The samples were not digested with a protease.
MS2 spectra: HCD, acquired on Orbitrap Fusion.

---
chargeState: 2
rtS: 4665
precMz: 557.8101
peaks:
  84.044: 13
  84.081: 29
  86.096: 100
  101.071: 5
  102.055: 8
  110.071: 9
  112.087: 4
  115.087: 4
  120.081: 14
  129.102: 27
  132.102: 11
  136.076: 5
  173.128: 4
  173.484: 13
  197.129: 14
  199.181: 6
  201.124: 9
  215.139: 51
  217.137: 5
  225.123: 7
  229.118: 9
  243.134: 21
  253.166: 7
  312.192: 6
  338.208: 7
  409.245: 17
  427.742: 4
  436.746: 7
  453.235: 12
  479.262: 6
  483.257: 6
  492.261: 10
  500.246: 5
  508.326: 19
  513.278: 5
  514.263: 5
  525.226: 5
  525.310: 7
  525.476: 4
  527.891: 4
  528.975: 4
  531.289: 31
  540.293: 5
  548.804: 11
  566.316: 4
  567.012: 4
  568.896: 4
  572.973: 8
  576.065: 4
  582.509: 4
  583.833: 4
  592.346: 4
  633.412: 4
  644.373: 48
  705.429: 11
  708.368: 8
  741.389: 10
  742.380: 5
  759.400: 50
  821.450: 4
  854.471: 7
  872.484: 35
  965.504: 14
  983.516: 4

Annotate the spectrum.
84.044 [imm. E-H2O], 86.096 [imm. L/I], 102.055 [a1], 112.087 [imm. R-NH3], 132.102 [y1], 201.124 [internal-LD-CO], 215.139 [a2], 225.123 [b2-H2O], 229.118 [internal-LD], 243.134 [b2], 338.208 [b3-H2O], 427.742 [b7++], 436.746 [y7++], 453.235 [b4-H2O], 483.257 [b8-H2O++], 492.261 [b8++], 513.278 [y4-H2O], 514.263 [y4-NH3], 531.289 [y4], 548.804 [precursor-H2O++], 566.316 [b5-H2O], 644.373 [y5], 741.389 [y6-H2O], 742.380 [y6-NH3], 759.400 [y6], 854.471 [b7], 872.484 [y7], 965.504 [b8-H2O], 983.516 [b8]

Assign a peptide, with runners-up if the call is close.
ELLDIRNEL, probability 99%
Likely interfering peptide: ILHDLIPPPV (2+), giving 312.192 [y3], 409.245 [y4], 479.262 [b4], 592.346 [b5], 705.429 [b6]